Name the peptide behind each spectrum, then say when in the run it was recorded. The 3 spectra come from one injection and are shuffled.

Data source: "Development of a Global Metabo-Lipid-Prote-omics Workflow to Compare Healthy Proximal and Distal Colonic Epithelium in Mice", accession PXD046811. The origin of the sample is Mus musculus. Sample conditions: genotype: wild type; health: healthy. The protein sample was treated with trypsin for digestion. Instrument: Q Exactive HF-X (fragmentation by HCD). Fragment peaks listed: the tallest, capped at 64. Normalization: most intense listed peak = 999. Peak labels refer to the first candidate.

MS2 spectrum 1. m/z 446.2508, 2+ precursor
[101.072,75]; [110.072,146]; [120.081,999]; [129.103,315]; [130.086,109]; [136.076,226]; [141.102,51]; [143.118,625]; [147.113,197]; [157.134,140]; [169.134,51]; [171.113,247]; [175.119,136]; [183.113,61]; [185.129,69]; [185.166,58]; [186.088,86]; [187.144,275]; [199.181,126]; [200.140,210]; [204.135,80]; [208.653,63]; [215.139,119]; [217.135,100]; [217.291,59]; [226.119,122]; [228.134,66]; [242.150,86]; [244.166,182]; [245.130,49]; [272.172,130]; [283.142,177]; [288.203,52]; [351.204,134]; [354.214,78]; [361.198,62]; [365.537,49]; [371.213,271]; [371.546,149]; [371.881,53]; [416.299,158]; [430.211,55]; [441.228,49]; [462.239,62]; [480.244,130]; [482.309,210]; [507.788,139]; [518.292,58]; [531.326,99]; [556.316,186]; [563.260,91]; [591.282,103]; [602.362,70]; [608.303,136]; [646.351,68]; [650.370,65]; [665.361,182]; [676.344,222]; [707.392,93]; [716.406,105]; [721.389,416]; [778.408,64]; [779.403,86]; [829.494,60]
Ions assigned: y1 (147.11); y2 (204.14); y3 (351.20); y4 (480.24); y5 (608.30); y6 (721.39); y6^2+ (361.20); b2 (171.11); y1-H2O (129.10); y1-NH3 (130.09); y4-H2O (462.24); y5-NH3 (591.28); a2 (143.12); immonium Q (101.07); immonium F (120.08)
Top hit: AVLQEFGK
Match probability: 0.99
Not ruled out: n/a
Recorded at 56.1 min

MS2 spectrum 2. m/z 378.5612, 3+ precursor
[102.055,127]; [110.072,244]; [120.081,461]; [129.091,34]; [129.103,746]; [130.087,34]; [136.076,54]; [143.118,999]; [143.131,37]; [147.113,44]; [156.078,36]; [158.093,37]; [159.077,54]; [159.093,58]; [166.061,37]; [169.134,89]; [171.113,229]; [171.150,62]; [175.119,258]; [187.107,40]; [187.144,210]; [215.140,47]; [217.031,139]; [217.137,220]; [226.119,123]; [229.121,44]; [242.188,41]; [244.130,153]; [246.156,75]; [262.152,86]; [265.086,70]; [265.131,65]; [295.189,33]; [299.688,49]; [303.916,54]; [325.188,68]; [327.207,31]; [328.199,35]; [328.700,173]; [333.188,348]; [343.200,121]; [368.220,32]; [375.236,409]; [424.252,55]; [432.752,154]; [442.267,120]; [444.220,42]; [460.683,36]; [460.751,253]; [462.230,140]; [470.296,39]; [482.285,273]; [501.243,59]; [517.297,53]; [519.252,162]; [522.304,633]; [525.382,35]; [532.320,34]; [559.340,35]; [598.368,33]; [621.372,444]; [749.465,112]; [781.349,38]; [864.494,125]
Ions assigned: y1 (175.12); y2 (262.15); y3 (375.24); y4 (522.30); y5 (621.37); y6 (749.47); y7 (864.49); y7^2+ (432.75); y8^2+ (482.29); b2 (171.11); y1-NH3 (158.09); a2 (143.12); a3 (242.19); internal DK (244.13); internal VDK (343.20); internal VVDK (442.27); immonium F (120.08)
Top hit: AVVDKVFLSR
Match probability: 0.99
Not ruled out: n/a
Likely also present: LKIDFGESAR, 3+, precursor 379.21. Ions: y2 (246.16); y3 (333.19); y4 (462.23); b4 (470.30); y5 (519.25); y7 (781.35)
Recorded at 60.8 min

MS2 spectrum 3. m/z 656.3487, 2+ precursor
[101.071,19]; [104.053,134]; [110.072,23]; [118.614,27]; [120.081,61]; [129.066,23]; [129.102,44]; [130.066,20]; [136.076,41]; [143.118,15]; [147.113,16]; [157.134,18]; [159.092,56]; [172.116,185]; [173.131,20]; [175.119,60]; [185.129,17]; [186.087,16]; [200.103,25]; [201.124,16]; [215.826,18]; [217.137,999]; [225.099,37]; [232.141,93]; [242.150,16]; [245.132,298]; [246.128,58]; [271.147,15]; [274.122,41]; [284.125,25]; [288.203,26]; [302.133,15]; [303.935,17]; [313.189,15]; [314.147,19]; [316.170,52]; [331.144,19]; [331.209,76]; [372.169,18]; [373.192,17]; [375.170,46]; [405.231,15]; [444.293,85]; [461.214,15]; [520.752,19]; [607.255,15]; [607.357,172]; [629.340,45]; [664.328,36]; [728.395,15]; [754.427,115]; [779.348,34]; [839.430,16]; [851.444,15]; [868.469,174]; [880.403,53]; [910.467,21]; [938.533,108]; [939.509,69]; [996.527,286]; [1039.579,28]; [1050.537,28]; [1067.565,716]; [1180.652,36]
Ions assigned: y1 (175.12); y2 (232.14); y3 (331.21); y4 (444.29); y5 (607.36); y6 (754.43); y7 (868.47); y8 (939.51); y9 (996.53); y10 (1067.57); y11 (1180.65); b2 (245.13); b3 (316.17); b4 (373.19); y7-NH3 (851.44); y10-NH3 (1050.54); a2 (217.14); internal AG-CO (101.07); internal AG (129.07); internal IA-CO (157.13); internal IA (185.13); internal AN (186.09); internal AGA (200.10); internal IAG (242.15); internal IAGA (313.19); internal AGAN (314.15); immonium M (104.05); immonium F (120.08); immonium Y (136.08)
Top hit: MIAGANFYIVGR
Match probability: 0.99
Not ruled out: n/a
Likely also present: SHFEQWGTLTDC[Carbamidomethyl]VVMR, 3+, precursor 655.97. Ions: b2 (225.10); b3 (372.17); y3 (405.23); y5 (664.33); y7 (880.40)
Recorded at 85.0 min